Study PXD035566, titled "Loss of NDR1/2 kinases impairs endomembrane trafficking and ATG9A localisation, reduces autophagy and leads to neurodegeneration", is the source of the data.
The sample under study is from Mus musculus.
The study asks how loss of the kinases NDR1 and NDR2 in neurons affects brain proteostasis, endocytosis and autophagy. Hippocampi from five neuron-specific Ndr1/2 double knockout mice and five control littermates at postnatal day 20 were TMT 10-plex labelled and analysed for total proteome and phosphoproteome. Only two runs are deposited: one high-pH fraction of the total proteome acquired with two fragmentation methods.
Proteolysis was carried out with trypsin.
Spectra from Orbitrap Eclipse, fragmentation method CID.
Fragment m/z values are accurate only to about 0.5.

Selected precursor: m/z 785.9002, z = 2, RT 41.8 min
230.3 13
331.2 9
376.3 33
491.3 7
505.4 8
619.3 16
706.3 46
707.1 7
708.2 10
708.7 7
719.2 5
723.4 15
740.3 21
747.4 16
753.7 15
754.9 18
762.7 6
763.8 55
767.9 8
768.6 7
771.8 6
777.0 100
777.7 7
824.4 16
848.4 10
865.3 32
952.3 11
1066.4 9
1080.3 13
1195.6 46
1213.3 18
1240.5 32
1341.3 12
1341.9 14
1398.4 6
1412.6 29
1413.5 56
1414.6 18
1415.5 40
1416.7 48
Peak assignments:
y1	376.3
y2	505.4
y3	723.4
y4	824.4
y5	952.3
y6	1080.3
y7	1240.5
b1	331.2
b2	491.3
b3	619.3
b4	747.4
b5	848.4
b6	1066.4
b7	1195.6
y3-NH3	706.3
a4	719.2
precursor-H2O 2+	777.0
precursor-NH3 2+	777.7
Sequence: (tmt)-TC(cam)QQTW(diox)EK(tmt) (confidence 90%)
Modifications: a TMT 6/10/11-plex tag on the N-terminus, carbamidomethylation on C2, dioxidation on W6 and a TMT 6/10/11-plex tag on K8
Theoretical neutral mass: 1569.7863 Da
Precursor error: -0.3 ppm
Matched intensity: 47%
Cleavages seen: 7 of 7
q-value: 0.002
Protein: V-type proton ATPase subunit C 1 (Atp6v1c1, Q9Z1G3)
Residues: 14-21